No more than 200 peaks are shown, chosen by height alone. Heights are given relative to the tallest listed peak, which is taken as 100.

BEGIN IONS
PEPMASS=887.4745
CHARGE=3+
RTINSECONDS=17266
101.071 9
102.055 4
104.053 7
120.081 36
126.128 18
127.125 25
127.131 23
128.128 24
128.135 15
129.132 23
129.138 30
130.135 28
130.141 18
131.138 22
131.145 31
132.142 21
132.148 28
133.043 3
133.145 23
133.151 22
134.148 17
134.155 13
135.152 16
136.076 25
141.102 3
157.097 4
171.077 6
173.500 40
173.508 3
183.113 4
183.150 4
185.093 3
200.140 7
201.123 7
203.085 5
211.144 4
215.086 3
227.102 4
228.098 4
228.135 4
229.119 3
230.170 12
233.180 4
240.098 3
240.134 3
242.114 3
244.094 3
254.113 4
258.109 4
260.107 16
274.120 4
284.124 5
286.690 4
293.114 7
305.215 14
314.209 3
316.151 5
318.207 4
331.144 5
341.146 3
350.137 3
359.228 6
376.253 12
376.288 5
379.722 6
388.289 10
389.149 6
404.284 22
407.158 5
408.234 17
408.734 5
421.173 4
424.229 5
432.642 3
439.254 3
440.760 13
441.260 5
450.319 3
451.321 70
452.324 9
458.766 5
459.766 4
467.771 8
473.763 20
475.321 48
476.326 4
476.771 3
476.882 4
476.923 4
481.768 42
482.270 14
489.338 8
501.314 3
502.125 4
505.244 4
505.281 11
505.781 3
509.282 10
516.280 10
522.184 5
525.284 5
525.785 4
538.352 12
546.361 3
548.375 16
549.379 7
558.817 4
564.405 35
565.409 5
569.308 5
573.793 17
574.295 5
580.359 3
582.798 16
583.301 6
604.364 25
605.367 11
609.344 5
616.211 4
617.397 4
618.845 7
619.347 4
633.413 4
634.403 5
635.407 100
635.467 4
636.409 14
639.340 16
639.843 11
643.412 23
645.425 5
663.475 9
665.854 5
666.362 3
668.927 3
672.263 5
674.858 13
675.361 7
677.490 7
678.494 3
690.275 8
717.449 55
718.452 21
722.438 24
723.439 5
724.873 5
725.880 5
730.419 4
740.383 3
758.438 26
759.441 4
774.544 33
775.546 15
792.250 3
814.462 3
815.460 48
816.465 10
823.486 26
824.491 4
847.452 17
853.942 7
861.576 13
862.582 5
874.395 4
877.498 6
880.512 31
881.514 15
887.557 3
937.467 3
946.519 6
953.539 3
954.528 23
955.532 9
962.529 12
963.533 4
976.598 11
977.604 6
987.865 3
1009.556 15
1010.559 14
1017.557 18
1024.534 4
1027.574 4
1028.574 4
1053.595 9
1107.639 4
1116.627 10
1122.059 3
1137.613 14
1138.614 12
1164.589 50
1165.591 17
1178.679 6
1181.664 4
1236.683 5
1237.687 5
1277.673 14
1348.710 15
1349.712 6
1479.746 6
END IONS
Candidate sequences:
- (+304.21)-VAPADGFSDLAMQVMTSPSK(+304.21) | strong
Molecular formula: C104[13C]14H192N24[15N]4O36S2
Calculated mass: 2659.3847 Da
Error: +6.4 ppm
Intensity explained: 52%
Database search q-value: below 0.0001
Taxon: Mus musculus
Stretches of unproven order: P3-A4, S8-D9
Fragment assignments:
- y1, 451.321
- y2, 538.352
- y3, 635.407
- y3^2, 318.207
- y4, 722.438
- y5, 823.486
- y6, 954.528
- y7, 1053.595
- y8, 1181.664
- b1, 404.284
- b2, 475.321
- b4, 643.412
- b5, 758.438
- b6, 815.460
- b7, 962.529
- b9, 1164.589
- b10, 1277.673
- b11, 1348.710
- b12, 1479.746
- y3-H2O, 617.397
- a1, 376.288
- internal SP-CO, 157.097
- internal SP, 185.093
- internal QV-CO, 200.140
- internal DL-CO, 201.123
- internal AM, 203.085
- internal QV, 228.135
- internal DL, 229.119
- internal APA, 240.134
- internal ADG, 244.094
- internal MQ, 260.107
- internal PAD, 284.124
- internal SDL, 316.151
- internal AMQ, 331.144
- internal PADG, 341.146
- internal FSD, 350.137
- internal DGFS, 407.158
- imm Q, 101.071
- imm M, 104.053
- imm F, 120.081
- whole tag, 305.215
- reporter, 126.128
- reporter, 127.125
- reporter, 127.131
- reporter, 128.128
- reporter, 128.135
- reporter, 129.132
- reporter, 129.138
- reporter, 130.135
- reporter, 130.141
- reporter, 131.138
- reporter, 131.145
- reporter, 132.142
- reporter, 132.148
- reporter, 133.145
- reporter, 133.151
- reporter, 134.148
- reporter, 134.155
- reporter, 135.152
- y1 iso1, 452.324
- b2 iso1, 476.326
- y3 iso1, 636.409
- y4 iso1, 723.439
- b5 iso1, 759.441
- b6 iso1, 816.465
- y5 iso1, 824.491
- y6 iso1, 955.532
- b7 iso1, 963.533
- b9 iso1, 1165.591
- b11 iso1, 1349.712
Another precursor seems to contribute: (+304.21)-AIDIYEQVGTSAMDSPLLK(+304.21), charge 3, m/z 887.15; its peaks: b2 489.338, y2 564.405, b3 604.364, y3 677.490, b4 717.449, y4 774.544, y5 861.576, b5 880.512, y6 976.598, b6 1009.556, y7 1107.639, b7 1137.613, y8 1178.679, b8 1236.683

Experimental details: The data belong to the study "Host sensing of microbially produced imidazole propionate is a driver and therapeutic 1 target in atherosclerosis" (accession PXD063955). The sample was taken from Mus musculus. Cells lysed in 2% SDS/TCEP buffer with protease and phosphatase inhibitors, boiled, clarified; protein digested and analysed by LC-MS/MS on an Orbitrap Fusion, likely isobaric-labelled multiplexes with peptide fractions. Peptides were generated by digestion with trypsin. Instrument: Orbitrap Fusion (fragmentation by HCD).